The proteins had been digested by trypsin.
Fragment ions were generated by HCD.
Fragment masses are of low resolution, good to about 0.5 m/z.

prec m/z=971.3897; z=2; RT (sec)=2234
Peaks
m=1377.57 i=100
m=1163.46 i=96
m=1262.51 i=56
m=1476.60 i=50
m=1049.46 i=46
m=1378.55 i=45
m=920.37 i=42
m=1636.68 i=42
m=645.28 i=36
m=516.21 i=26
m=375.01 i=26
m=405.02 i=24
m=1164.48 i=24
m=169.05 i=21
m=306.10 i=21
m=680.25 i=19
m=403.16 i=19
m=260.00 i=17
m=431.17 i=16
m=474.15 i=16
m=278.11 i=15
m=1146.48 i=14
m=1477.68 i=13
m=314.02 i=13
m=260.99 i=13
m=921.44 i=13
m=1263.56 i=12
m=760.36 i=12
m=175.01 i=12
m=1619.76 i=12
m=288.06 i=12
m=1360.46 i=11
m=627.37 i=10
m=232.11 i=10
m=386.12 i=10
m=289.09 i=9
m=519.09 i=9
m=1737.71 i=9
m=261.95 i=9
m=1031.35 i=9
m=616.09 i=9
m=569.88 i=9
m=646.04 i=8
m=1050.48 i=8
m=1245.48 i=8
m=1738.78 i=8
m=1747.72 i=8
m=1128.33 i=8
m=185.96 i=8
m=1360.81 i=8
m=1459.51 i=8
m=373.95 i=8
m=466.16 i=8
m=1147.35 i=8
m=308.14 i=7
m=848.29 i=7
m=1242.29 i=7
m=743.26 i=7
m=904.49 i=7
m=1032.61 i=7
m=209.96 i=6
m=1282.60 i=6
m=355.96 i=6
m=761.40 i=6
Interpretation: [Carbamidomethyl]-M[Oxidation]TC[Carbamidomethyl]VDVNEC[Carbamidomethyl]DELNNR
How sure: 0.85
Calculated mass: 1940.7663 Da; Measured neutral mass: 1940.765 Da; Order not shown by the fragments: none
Marked peaks: {"y11": 1377.57, "y9": 1163.46, "y10": 1262.51, "y12": 1476.60, "y8": 1049.46, "y11 isotope": 1378.55, "y7": 920.37, "y13": 1636.68, "y5": 645.28, "y4": 516.21, "y9 isotope": 1164.48, "b2": 306.10, "b5": 680.25, "y3": 403.16, "a2": 278.11, "y9-NH3": 1146.48, "y12 isotope": 1477.68, "y7 isotope": 921.44, "y10 isotope": 1263.56, "y6": 760.36, "y1": 175.01, "b2-H2O": 288.06, "y11-NH3": 1360.46, "y5-H2O": 627.37, "y3-NH3": 386.12, "y14": 1737.71, "y8-H2O": 1031.35, "y8 isotope": 1050.48, "y10-NH3": 1245.48, "y14 isotope": 1738.78, "y12-NH3": 1459.51, "b3": 466.16, "y9-NH3 isotope": 1147.35, "y6-NH3": 743.26}